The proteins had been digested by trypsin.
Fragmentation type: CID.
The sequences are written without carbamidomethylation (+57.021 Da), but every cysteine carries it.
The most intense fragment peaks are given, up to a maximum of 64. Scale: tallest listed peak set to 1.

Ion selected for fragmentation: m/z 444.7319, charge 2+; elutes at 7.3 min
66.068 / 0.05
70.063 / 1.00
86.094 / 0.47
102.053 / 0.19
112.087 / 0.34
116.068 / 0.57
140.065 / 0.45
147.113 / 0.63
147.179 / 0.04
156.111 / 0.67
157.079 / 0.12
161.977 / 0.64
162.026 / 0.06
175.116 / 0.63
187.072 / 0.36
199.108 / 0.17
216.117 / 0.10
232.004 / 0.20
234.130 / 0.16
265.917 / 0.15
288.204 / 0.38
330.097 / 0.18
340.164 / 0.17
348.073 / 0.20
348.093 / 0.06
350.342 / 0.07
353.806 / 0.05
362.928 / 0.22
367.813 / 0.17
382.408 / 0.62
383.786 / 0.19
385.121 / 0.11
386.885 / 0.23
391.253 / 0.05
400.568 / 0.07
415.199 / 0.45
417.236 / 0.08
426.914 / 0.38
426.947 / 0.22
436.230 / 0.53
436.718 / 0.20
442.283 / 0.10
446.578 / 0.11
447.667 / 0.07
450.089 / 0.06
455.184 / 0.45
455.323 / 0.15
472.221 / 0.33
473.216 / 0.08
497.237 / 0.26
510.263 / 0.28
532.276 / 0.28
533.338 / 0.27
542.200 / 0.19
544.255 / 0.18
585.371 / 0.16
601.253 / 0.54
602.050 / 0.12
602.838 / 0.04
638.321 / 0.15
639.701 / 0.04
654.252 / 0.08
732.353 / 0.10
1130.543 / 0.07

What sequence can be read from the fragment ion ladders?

Neutral mass 887.449 Da (precursor m/z 444.7319, 2+).

y ions: C-terminus first, starting mass water plus a proton (19.018):
y1 175.116: +156.098 = R
y2 288.204: +113.088 = L/I
y4 532.276: +244.072 = a mass that would fit D + E, or M(+15.99) + P
y6 732.353: +200.077 = a mass that would fit A + E
Gap from the last y ion to MH+: 156.10 = R

b-ion series, N-terminus onward, starting at 1.007 (a proton):
b? 472.221: +471.214 = residues not identified by this step
b? 601.253: +129.032 = E
Mass difference, last b ion to MH+ minus H2O: 269.19 = a mass that would fit L/I + R

b 472.221 plus y 532.276 differs from the neutral mass plus two protons by 115.03 = D

Result: R[200.077 Da]DELR, incomplete where a mass is shown. Each L may be isoleucine.

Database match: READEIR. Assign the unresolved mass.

EA weighs 200.080, for the gap of 200.077.
Peptide mass: 887.446 Da (calculated).

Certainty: probable
Labelled peaks: 175.116 (y1); 288.204 (y2); 532.276 (y4); 732.353 (y6); 472.221 (b4); 601.253 (b5); 340.164 (b3-NH3); 455.184 (b4-NH3); 86.094 (immonium L/I); 112.087 (immonium R-NH3)